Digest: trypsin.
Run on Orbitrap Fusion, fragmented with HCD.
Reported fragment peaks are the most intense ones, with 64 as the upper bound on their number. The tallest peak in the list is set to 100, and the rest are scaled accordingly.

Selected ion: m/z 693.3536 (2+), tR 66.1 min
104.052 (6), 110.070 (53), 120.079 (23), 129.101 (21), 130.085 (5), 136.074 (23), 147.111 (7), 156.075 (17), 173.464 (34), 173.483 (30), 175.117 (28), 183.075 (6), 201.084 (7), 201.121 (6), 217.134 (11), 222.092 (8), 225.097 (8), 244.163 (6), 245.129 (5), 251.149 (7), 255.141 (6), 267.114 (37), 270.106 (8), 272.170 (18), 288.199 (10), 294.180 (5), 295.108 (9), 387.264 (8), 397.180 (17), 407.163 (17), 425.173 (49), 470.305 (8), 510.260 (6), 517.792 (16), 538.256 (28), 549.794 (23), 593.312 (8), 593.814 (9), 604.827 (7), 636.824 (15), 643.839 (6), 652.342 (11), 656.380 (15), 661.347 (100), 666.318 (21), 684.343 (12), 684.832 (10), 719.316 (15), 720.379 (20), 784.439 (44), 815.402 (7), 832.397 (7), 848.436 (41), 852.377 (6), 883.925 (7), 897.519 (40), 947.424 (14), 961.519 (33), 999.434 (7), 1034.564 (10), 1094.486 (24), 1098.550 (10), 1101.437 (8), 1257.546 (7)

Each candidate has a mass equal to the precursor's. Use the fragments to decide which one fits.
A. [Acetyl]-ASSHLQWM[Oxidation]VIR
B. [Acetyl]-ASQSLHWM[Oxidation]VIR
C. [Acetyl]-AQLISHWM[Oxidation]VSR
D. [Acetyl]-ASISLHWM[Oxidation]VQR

Select A ([Acetyl]-ASSHLQWM[Oxidation]VIR).

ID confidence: very high
What each peak is: 175.117 y1, 288.199 y2, 387.264 y3, 720.379 y5, 848.436 y6, 961.519 y7, 549.794 y8++, 593.312 y9++, 636.824 y10++, 201.084 b2, 425.173 b4, 538.256 b5, 666.318 b6, 999.434 b8, 470.305 y4-CH4SO, 656.380 y5-CH4SO, 784.439 y6-CH4SO, 897.519 y7-CH4SO, 517.792 y8-CH4SO++, 604.827 y10-CH4SO++, 183.075 b2-H2O, 270.106 b3-H2O, 407.163 b4-H2O, 397.180 a4, 510.260 a5, 661.347 precursor-CH4SO++, 684.343 precursor-H2O++, 684.832 precursor-NH3++, 104.052 M immonium, 110.070 H immonium, 593.814 y9++ M+1